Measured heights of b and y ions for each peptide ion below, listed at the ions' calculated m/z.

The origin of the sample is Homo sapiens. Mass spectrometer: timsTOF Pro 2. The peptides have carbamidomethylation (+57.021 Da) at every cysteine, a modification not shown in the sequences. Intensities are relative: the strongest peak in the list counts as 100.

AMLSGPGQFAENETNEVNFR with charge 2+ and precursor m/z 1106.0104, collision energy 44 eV
322.187/67.8 = y2;436.230/76.3 = y3;460.222/76.3 = b5;535.299/98.3 = y4;614.297/35.6 = b7
742.355/16.9 = b8;778.384/16.9 = y6;879.432/57.6 = y7;960.461/54.2 = b10;1008.474/66.1 = y8
1089.503/23.7 = b11;1122.517/100.0 = y9;1251.560/39.0 = y10;1322.597/18.6 = y11;1332.589/40.7 = b13
1469.666/20.3 = y12;1654.746/20.3 = y14

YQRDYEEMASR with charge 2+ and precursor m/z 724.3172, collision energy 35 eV
333.188/98.4 = y3;448.230/95.2 = b3;464.229/43.6 = y4;563.257/67.7 = b4;593.271/16.1 = y5
726.321/72.6 = b5;855.363/100.0 = b6;885.377/51.6 = y7;984.406/40.3 = b7;1115.446/43.6 = b8

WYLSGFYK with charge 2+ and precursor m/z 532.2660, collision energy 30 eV
310.176/19.0 = y2;350.150/34.9 = b2;457.245/100.0 = y3;463.234/73.0 = b3;514.266/17.5 = y4
601.298/57.1 = y5;714.382/85.7 = y6;877.445/33.3 = y7

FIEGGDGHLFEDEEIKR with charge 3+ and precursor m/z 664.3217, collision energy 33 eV
261.160/32.1 = b2;407.180/15.3 = b8 2+;447.224/32.8 = b4;537.256/9.5 = b10 2+;545.341/21.9 = y4
589.806/34.3 = y9 2+;658.336/7.3 = y10 2+;674.383/43.1 = y5;686.846/29.2 = y11 2+;744.360/7.3 = y12 2+
772.871/21.9 = y13 2+;789.410/18.2 = y6;801.381/38.0 = y14 2+;813.353/33.6 = b8;865.903/75.2 = y15 2+
918.453/14.6 = y7;922.445/38.0 = y16 2+;1065.521/100.0 = y8;1178.605/40.1 = y9;1202.548/45.3 = b11
1315.664/8.0 = y10

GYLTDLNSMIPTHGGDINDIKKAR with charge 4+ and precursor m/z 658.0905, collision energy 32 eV
221.092/53.6 = b2;334.176/31.0 = b3;374.251/42.8 = y3;422.754/47.6 = y7 2+;435.224/100.0 = b4
479.296/33.3 = y8 2+;502.346/35.7 = y4;565.320/45.2 = y10 2+;593.831/50.0 = y11 2+;615.430/73.8 = y5
662.360/63.1 = y12 2+;730.457/11.9 = y6;761.410/84.5 = y14 2+;817.952/26.2 = y15 2+;844.500/17.9 = y7
984.010/60.7 = y18 2+;1040.552/27.4 = y19 2+;1186.654/11.9 = y11;1521.813/56.0 = y14

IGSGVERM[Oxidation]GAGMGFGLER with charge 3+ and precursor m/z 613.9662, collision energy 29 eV
258.145/52.3 = b3;304.162/12.5 = y2;405.202/86.4 = y7 2+;417.246/56.8 = y3;474.267/59.1 = y4
516.251/42.0 = b11 2+;571.260/25.0 = y11 2+;610.282/26.1 = b13 2+;621.336/38.6 = y5;649.311/64.8 = y12 2+
678.357/78.4 = y6;683.816/53.4 = b14 2+;713.832/40.9 = y13 2+;763.366/27.3 = y14 2+;791.877/33.0 = y15 2+
809.397/11.4 = y7;833.390/100.0 = b17 2+;835.393/11.4 = y16 2+;863.904/100.0 = y17 2+;866.419/22.7 = y8
937.456/12.5 = y9;974.472/14.8 = b10;994.477/27.3 = y10;1031.494/15.9 = b11;1219.556/12.5 = b13

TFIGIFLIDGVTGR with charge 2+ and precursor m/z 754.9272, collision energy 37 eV
249.123/65.7 = b2;333.188/9.3 = y3;362.207/39.3 = b3;419.229/37.1 = b4;432.257/8.2 = y4
489.278/61.1 = y5;532.313/19.6 = b5;604.305/68.6 = y6;679.381/18.9 = b6;717.389/42.8 = y7
792.465/17.5 = b7;830.473/40.4 = y8;905.549/3.6 = b8;977.541/100.0 = y9;1090.625/16.8 = y10
1147.647/60.4 = y11;1176.666/7.9 = b11;1260.731/15.4 = y12

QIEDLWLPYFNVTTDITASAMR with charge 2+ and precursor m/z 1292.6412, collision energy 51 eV
371.193/22.7 = b3;377.197/36.1 = y3;486.219/21.7 = b4;599.304/36.1 = b5;785.383/57.7 = b6
898.467/100.0 = b7;1066.520/10.3 = y10;1518.763/11.3 = b12;1686.816/41.2 = y15

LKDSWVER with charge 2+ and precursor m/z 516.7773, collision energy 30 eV
304.162/32.5 = y2;403.230/8.1 = y3;589.309/21.9 = y4;676.341/52.8 = y5;791.368/100.0 = y6
919.463/10.6 = y7

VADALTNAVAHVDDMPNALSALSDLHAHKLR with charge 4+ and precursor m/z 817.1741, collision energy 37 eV
437.772/80.0 = y7 2+;470.261/36.7 = b5;538.802/86.7 = y9 2+;553.357/36.7 = y4;624.394/45.0 = y5
639.328/18.3 = b13 2+;674.378/83.3 = y12 2+;730.920/53.3 = y13 2+;756.389/56.7 = b8;761.453/85.0 = y6
766.439/95.0 = y14 2+;810.888/48.3 = b16 2+;874.537/33.3 = y7;1076.596/18.3 = y9;1102.068/20.0 = y20 2+
1196.576/18.3 = b24 2+;1523.716/100.0 = b15

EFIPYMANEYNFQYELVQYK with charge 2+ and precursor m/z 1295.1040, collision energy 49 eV
277.118/100.0 = b2;390.202/46.3 = b3;438.235/35.8 = y3;537.303/64.2 = y4;650.318/92.5 = b5
650.387/35.8 = y5;942.493/80.6 = y7;1217.620/38.8 = y9;1258.545/34.3 = b10;1331.663/34.3 = y10

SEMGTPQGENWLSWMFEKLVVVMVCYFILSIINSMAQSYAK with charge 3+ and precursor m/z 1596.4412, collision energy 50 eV
468.245/100.0 = y4;596.304/26.2 = y5;667.341/50.0 = y6;798.381/57.1 = y7;885.413/100.0 = y8
999.456/83.3 = y9;1112.541/26.2 = y10;1126.511/26.2 = b19 2+;1225.625/50.0 = y11;1312.657/47.6 = y12
1425.741/23.8 = y13;1681.792/52.4 = b28 2+

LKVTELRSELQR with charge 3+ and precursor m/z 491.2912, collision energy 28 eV
303.178/14.6 = y2;341.255/17.7 = b3;416.262/13.6 = y3;451.264/20.4 = y7 2+;528.806/15.3 = b9 2+
545.304/8.8 = y4;566.309/34.0 = y9 2+;615.844/100.0 = y10 2+;632.336/8.2 = y5;649.377/25.9 = b11 2+
679.891/14.6 = y11 2+;1030.564/3.7 = y8